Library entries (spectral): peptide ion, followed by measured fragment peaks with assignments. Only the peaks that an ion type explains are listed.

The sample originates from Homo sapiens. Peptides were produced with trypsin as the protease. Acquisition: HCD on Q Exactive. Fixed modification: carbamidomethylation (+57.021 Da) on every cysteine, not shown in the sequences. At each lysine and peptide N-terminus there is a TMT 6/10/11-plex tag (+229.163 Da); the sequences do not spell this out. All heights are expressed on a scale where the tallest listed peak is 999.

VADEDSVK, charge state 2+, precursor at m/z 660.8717
[230.170, 999] "cleaved tag"
[301.244, 207] "a1"
[329.238, 404] "b1"
[376.275, 561] "y1"
[400.275, 64] "b2"
[515.302, 313] "b3"
[562.376, 509] "y3"
[616.351, 48] "a4"
[644.346, 42] "b4"
[677.402, 42] "y4"
[759.373, 412] "b5"
[806.444, 178] "y5"
[846.404, 62] "b6"
[921.476, 44] "y6"
[945.476, 39] "b7"
[992.511, 217] "y7"
Probability correct: 99%

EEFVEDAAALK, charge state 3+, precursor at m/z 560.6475
[120.081, 130] "immonium F"
[143.082, 35] "internal-AA"
[159.077, 46] "internal-DA-CO"
[187.071, 61] "internal-DA"
[201.124, 25] "internal-VE-CO"
[217.082, 21] "internal-ED-CO"
[227.066, 175] "internal-ED-H2O"
[229.118, 62] "internal-VE"
[230.170, 350] "cleaved tag"
[245.077, 210] "internal-ED"
[258.109, 22] "internal-DAA"
[298.103, 35] "internal-EDA-H2O"
[316.115, 20] "internal-EDA"
[331.218, 26] "a1"
[344.145, 87] "internal-VED"
[359.213, 90] "b1"
[359.249, 29] "y1-NH3"
[376.276, 941] "y1"
[460.260, 53] "a2"
[488.256, 417] "b2"
[489.360, 672] "y2"
[607.329, 136] "a3"
[617.315, 28] "b3-H2O"
[631.434, 207] "y4"
[635.324, 999] "b3"
[702.474, 38] "y5"
[706.395, 75] "a4"
[716.382, 40] "b4-H2O"
[734.393, 633] "b4"
[817.497, 22] "y6"
[835.438, 28] "a5"
[863.436, 145] "b5"
[960.452, 26] "b6-H2O"
[978.462, 566] "b6"
[1049.498, 107] "b7"
[1120.537, 26] "b8"
Probability correct: 99%

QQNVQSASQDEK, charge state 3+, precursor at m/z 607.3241
[159.077, 59] "internal-SA"
[198.087, 114] "internal-QS-H2O"
[216.098, 96] "internal-QS"
[230.170, 371] "cleaved tag"
[330.234, 74] "a1"
[331.125, 46] "internal-SQD"
[358.229, 249] "b1"
[365.700, 75] "y4-H2O²⁺"
[376.276, 364] "y1"
[486.287, 356] "b2"
[487.307, 72] "y2-H2O"
[505.319, 513] "y2"
[572.335, 124] "a3"
[583.305, 35] "b3-NH3"
[600.330, 999] "b3"
[620.346, 499] "y3"
[671.403, 164] "a4"
[699.399, 483] "b4"
[731.377, 163] "y4-NH3"
[748.402, 128] "y4"
[827.456, 188] "b5"
[835.436, 233] "y5"
[896.479, 75] "b6-H2O"
[906.475, 78] "y6"
[914.484, 89] "b6"
[993.506, 81] "y7"
Probability correct: 99%

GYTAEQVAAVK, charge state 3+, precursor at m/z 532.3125
[136.076, 24] "immonium Y"
[143.118, 71] "internal-VA-CO"
[171.112, 48] "internal-VA"
[201.087, 85] "internal-AE"
[230.170, 507] "cleaved tag"
[240.098, 161] "internal-EQ-H2O"
[258.108, 68] "internal-EQ"
[287.192, 90] "b1"
[376.275, 999] "y1"
[422.260, 90] "a2"
[450.255, 176] "b2"
[475.344, 529] "y2"
[523.308, 86] "a3"
[546.381, 552] "y3"
[551.303, 472] "b3"
[594.346, 76] "a4"
[604.327, 22] "b4-H2O"
[617.418, 574] "y4"
[622.339, 743] "b4"
[716.486, 103] "y5"
[723.385, 87] "a5"
[751.382, 638] "b5"
[851.447, 97] "a6"
[861.433, 61] "b6-H2O"
[879.440, 544] "b6"
Probability correct: 99%

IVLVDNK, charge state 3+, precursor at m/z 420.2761
[215.103, 10] "internal-VD"
[230.170, 538] "cleaved tag"
[315.259, 149] "a1"
[343.254, 480] "b1"
[376.276, 218] "y1"
[414.327, 89] "a2"
[442.322, 999] "b2"
[473.292, 88] "y2-NH3"
[490.319, 267] "y2"
[527.412, 91] "a3"
[555.406, 606] "b3"
[587.336, 36] "y3-H2O"
[588.319, 67] "y3-NH3"
[605.345, 271] "y3"
[654.475, 33] "b4"
[704.413, 29] "y4"
[769.502, 31] "b5"
Probability correct: 99%